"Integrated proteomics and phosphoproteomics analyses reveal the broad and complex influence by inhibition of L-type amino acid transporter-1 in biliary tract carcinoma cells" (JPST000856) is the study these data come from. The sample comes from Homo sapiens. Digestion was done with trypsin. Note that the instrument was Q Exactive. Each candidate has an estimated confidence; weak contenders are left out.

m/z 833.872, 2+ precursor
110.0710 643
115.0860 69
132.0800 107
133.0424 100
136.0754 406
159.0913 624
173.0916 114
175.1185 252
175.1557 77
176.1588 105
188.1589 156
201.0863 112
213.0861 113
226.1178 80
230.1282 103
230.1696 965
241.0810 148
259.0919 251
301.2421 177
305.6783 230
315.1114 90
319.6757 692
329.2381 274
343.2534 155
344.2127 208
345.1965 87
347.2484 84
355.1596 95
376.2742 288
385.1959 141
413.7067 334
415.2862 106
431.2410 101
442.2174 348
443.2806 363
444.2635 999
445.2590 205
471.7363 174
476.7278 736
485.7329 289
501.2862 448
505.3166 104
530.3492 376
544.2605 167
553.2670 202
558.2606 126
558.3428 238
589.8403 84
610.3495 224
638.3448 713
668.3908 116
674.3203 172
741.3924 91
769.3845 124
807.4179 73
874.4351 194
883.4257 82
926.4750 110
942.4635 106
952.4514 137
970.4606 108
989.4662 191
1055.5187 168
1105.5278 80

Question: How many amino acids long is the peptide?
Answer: It contains 13 residues.

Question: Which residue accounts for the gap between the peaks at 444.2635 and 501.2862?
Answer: The step is 57.0227; glycine (G) has residue mass 57.0215 and matches it.

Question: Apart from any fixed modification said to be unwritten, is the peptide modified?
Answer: Yes. Present: a TMT 6/10/11-plex tag on the N-terminus and deamidation on N2.

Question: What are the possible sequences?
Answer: (tmt)-VN(deam)GHMGGSYWAEE, near certain, 98%

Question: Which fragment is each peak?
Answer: Imm-H (110.0710), Imm-Y (136.0754), Imm-W (159.0913), internal AE-CO (173.0916), internal AE (201.0863), whole tag (230.1696), y2-H2O (259.0919), a1 (301.2421), b1 (329.2381), b6++ (413.7067), b7++ (442.2174), b2 (444.2635), b8-H2O++ (476.7278), b8++ (485.7329), b3 (501.2862), b9-H2O++ (558.2606), a4 (610.3495), b4 (638.3448), a5 (741.3924), b5 (769.3845), b7 (883.4257), a8 (942.4635), b8-H2O (952.4514), b8 (970.4606)

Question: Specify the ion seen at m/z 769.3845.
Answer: The peak at m/z 769.3845 comes from b5, that is, the first 5 residues (VNGHM), charge 1+.

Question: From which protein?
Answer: Ceramide synthase 5 (CERS5, Q8N5B7), residues 380 to 392.